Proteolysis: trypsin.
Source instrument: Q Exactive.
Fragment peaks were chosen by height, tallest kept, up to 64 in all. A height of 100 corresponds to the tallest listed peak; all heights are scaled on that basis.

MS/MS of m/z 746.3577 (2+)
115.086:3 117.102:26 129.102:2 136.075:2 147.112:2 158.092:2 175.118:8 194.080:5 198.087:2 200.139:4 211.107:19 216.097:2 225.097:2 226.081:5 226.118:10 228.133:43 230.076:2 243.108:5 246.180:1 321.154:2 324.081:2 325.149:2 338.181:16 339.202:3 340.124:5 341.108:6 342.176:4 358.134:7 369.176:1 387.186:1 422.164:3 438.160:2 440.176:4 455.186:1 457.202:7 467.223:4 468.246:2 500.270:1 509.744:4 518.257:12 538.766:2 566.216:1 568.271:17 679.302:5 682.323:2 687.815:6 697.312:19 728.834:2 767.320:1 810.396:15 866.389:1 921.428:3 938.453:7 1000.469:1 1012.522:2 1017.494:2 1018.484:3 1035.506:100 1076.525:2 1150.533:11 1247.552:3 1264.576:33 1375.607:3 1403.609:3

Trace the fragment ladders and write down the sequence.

The precursor at m/z 746.3577, charge 2+, has a neutral mass of 1490.701 Da.

y series, C-terminal residue first, counted from water plus a proton (19.018):
y1 175.118: +156.100 = R
y2 338.181: +163.063 = Y
y3 467.223: +129.042 = E
y4 568.271: +101.048 = T
y5 697.312: +129.041 = E
y6 810.396: +113.084 = L/I
y7 938.453: +128.057 = Q
y8 1035.506: +97.053 = P
y9 1150.533: +115.027 = D
y10 1264.576: +114.043 = N
The last y ion falls 227.13 short of MH+, which corresponds to a gap that may be A + R, or L/I + N, or Q + V (this step gives no order)

Here is the b series, read from the N-terminus and starting from a proton (1.007):
b2 228.133: +227.126 = a gap that may be A + R, or L/I + N, or Q + V (this step gives no order)
b3 342.176: +114.043 = N
b4 457.202: +115.026 = D

Combined: [227.126]NDPQLETEYR. These steps give only the mass of each gap. Leu and Ile weigh the same, so both are written L.

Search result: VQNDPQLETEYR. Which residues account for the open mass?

VQ weighs 227.127, for the gap of 227.126.
Calculated mass 1490.700 Da; observed 1490.701 Da.

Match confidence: near certain
Peaks accounted for:
136.075: immonium Y
158.092: y1-NH3
175.118: y1
200.139: a2
211.107: b2-NH3
226.118: internal PQ
228.133: b2
230.076: internal ND
243.108: internal QN
321.154: y2-NH3
325.149: b3-NH3
338.181: y2
339.202: internal PQL
342.176: b3
358.134: internal QND
440.176: b4-NH3
455.186: internal QNDP
457.202: b4
467.223: y3
468.246: internal PQLE
509.744: y8-NH3^2
518.257: y8^2
568.271: y4
679.302: y5-H2O
687.815: y11-H2O^2
697.312: y5
810.396: y6
921.428: y7-NH3
938.453: y7
1017.494: y8-H2O
1018.484: y8-NH3
1035.506: y8
1150.533: y9
1247.552: y10-NH3
1264.576: y10
1375.607: y11-NH3